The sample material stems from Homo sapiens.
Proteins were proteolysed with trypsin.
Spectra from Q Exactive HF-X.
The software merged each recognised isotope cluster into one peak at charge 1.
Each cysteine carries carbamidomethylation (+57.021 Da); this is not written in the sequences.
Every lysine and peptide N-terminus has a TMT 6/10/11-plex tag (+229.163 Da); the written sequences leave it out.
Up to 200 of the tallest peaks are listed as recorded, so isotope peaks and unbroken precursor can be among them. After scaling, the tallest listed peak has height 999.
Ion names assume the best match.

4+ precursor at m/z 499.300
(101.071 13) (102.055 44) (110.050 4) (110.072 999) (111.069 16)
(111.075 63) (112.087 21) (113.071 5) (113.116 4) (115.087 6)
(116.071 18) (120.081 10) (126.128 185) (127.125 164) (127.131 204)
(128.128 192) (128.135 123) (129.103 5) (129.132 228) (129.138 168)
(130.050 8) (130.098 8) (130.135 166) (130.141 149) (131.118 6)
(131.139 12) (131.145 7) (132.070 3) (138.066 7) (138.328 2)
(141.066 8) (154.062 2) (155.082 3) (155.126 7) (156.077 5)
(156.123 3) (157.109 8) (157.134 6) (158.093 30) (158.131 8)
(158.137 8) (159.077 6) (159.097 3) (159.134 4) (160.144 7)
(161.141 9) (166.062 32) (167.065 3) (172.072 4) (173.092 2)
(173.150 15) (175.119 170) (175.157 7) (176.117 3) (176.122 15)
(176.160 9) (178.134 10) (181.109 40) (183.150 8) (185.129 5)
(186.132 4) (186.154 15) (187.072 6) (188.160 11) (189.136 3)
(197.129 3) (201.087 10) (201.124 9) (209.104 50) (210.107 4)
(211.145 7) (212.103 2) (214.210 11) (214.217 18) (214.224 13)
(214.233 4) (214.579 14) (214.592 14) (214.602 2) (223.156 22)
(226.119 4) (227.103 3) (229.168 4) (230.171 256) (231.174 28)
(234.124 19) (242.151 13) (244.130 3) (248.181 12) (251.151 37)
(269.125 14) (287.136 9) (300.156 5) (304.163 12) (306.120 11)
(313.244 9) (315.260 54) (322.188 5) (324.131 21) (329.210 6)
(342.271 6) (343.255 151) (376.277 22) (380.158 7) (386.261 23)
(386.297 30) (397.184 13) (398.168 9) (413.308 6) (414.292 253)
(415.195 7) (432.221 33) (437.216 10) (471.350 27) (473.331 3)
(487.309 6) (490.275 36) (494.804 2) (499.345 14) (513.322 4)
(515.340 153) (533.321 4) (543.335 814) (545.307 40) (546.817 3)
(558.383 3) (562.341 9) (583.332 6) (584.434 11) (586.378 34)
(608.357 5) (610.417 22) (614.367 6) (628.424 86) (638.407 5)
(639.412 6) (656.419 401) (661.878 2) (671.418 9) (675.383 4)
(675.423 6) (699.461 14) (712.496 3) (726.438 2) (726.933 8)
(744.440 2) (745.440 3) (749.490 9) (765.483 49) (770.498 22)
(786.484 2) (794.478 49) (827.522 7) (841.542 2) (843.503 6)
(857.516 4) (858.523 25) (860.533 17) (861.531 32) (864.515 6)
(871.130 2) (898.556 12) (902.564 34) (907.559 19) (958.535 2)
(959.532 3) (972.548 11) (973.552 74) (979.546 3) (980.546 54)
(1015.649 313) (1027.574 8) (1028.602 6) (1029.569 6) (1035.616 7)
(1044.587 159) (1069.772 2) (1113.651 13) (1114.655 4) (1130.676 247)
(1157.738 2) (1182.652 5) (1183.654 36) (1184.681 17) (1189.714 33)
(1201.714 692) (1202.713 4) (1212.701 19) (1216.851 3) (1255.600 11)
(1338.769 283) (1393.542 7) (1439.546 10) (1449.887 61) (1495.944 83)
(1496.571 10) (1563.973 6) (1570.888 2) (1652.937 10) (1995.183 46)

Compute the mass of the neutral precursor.
The neutral mass is 1993.171 Da, from (m/z − 1.00728) × 4.

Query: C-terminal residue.
It is arginine (R).

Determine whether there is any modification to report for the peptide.
No, none.

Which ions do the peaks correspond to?
110.072 [H immonium] | 543.335 [b3] | 1201.714 [y8] | 656.419 [b4] | 1015.649 [y6] | 1338.769 [y9] | 230.171 [intact tag] | 414.292 [b2] | 1130.676 [y7] | 129.132 [reporter ion] | 127.131 [reporter ion] | 128.128 [reporter ion] | 126.128 [reporter ion] | 175.119 [y1] | 129.138 [reporter ion] | 130.135 [reporter ion] | 127.125 [reporter ion] | 515.340 [a3] | 343.255 [b1] | 130.141 [reporter ion] | 128.135 [reporter ion] | 628.424 [a4] | 111.075 [H immonium iso1] | 1449.887 [b9] | 315.260 [a1] | 209.104 [int. HA] | 102.055 [E immonium] | 545.307 [y4] | 181.109 [int. HA-CO] | 251.151 [int. LH] | 490.275 [b7++] | 586.378 [int. DLK] | 902.564 [y5] | 432.221 [y3] | 158.093 [y1-NH3] | 386.297 [a2] | 231.174 [intact tag iso1] | 471.350 [int. LK] | 223.156 [int. LH-CO] | 324.131 [int. HAD] | 112.087 [R-NH3 immonium] | 1184.681 [y8-NH3] | 176.122 [y1 iso1] | 699.461 [int. DLKI] | 1113.651 [y7-NH3] | 101.071 [Q immonium] | 242.151 [int. IQ] | 304.163 [y2] | 131.139 [reporter ion] | 584.434 [int. LKI] | 437.216 [int. LHAD] | 201.087 [int. AE] | 287.136 [y2-NH3] | 157.109 [y1-H2O] | 415.195 [y3-NH3] | 131.145 [reporter ion] | 187.072 [int. AD] | 864.515 [b6] | 159.077 [int. AD-CO] | 300.156 [int. ADL] | 322.188 [int. LHA] | 638.407 [b4-H2O] | 210.107 [int. HA iso1] | 1114.655 [y7-NH3 iso1] | 1202.713 [y8 iso1] | 546.817 [b8++] | 712.496 [int. LKIQ] | 979.546 [b7] | 173.092 [int. AE-CO] | 494.804 [p-H2O++++] | 726.438 [y10++]

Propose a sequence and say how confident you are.
LAELHADLKIQER [99%]